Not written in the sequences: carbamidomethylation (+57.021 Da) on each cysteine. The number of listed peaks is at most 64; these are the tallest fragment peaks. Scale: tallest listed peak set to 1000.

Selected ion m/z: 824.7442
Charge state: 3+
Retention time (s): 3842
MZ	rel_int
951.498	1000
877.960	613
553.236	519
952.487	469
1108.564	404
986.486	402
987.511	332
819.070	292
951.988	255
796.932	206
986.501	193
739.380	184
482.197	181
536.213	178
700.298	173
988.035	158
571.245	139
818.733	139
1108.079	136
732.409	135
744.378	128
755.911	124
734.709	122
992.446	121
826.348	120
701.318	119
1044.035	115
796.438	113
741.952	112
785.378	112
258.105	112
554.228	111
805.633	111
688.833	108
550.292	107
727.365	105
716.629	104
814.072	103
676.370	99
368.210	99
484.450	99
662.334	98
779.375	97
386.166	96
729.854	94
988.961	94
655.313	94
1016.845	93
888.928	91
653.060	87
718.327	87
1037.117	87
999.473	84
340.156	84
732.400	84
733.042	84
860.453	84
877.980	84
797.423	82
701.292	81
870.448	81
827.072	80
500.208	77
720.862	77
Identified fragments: 951.498 = y15++ | 877.960 = y14++ | 553.236 = b5-H2O | 986.486 = y8 | 819.070 = parent-NH3+++ | 482.197 = b4-H2O | 700.298 = b6-H2O | 571.245 = b5 | 818.733 = parent-H2O+++ | 1108.079 = y18++ | 1044.035 = y17++ | 796.438 = y13++ | 258.105 = b2 | 554.228 = b5-NH3 | 550.292 = y9++ | 386.166 = b3 | 718.327 = b6 | 701.292 = b6-NH3 | 500.208 = b4
Best match: EQQNAFYEILHLPNLTEEQR (prob. 0.90)
Modified residues: none
Theoretical neutral mass: 2471.2081 Da
Precursor error: +1.1 ppm
Species: Staphylococcus aureus
Neutral mass: 2471.211 Da
Residues the ladder does not order: E1-Q2, E8-H11, P13-R20

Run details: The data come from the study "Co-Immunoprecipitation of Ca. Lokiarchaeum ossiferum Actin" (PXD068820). This one is from Candidatus Lokiarchaeum ossiferum. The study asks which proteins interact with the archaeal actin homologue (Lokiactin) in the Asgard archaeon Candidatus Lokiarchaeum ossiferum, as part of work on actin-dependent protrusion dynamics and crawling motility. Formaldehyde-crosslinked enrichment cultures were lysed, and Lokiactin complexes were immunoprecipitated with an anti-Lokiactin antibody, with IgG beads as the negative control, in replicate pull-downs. Recorded for this sample: material: formaldehyde-crosslinked cell lysate; treatment: IgG beads (control); extract: immunoprecipitation, on-bead digest. Digestion of the proteins employed trypsin. Analysis was carried out on timsTOF HT.